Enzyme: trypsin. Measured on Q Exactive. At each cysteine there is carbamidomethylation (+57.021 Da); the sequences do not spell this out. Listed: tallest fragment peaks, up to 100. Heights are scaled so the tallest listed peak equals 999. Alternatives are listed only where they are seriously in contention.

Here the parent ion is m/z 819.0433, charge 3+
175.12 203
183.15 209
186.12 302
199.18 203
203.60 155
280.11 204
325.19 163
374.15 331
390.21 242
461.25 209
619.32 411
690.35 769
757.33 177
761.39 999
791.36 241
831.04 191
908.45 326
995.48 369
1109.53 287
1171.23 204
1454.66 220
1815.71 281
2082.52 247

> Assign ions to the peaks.
175.12 (y1); 186.12 (a2); 325.19 (internal PIGG); 374.15 (b3); 390.21 (y3); 461.25 (y4); 619.32 (y6); 690.35 (y7); 761.39 (y8); 791.36 (b8); 908.45 (y9); 995.48 (y10); 1109.53 (y11); 1454.66 (y15)

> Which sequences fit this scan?
NVCFGGGVPIGGACNSFAAGTATNR
Chance of being right: 0.99